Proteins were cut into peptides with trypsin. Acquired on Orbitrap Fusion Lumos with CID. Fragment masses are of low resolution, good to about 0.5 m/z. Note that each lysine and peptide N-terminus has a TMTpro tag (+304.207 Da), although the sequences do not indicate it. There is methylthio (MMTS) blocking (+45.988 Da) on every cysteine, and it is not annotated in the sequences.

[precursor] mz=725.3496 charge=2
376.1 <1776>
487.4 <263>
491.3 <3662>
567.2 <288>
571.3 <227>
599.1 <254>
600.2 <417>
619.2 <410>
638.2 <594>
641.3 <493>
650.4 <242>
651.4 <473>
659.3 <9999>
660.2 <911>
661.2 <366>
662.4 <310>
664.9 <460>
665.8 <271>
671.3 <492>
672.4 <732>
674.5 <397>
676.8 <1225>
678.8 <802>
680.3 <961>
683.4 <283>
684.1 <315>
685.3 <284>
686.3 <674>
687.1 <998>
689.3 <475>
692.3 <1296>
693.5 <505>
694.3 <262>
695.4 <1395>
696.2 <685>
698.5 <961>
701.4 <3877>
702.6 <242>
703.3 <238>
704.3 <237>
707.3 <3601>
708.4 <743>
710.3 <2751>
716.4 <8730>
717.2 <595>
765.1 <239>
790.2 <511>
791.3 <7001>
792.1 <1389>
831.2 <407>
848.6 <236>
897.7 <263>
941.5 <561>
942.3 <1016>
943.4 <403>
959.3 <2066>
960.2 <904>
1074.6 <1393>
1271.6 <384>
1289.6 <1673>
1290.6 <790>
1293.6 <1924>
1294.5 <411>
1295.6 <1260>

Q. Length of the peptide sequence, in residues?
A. Peptide length = 12 residues.

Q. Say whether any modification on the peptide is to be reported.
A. No.

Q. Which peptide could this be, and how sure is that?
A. ADQGDGPEGSGR
ID confidence: firm, 99%
Competing matches: nothing close

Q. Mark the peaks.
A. 659.3 (y7) | 716.4 (precursor-H2O(2+)) | 791.3 (b5) | 491.3 (b2) | 959.3 (y10) | 376.1 (y4 or b1) | 1074.6 (b8 or y11) | 792.1 (b5 isotope) | 942.3 (y10-NH3) | 660.2 (y7 isotope) | 960.2 (y10 isotope) | 941.5 (y10-H2O) | 641.3 (y7-H2O) | 619.2 (b3) | 943.4 (y10-NH3 isotope) | 848.6 (b6)

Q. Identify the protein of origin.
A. BRCA1-A complex subunit RAP80 (UIMC1, Q96RL1), residues 588 to 599.

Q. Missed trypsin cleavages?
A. There are none.

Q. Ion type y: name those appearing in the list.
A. y7 and y10.

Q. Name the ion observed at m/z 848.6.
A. The ion at m/z 848.6 is b6, corresponding to the first 6 residues (ADQGDG), charge 1+.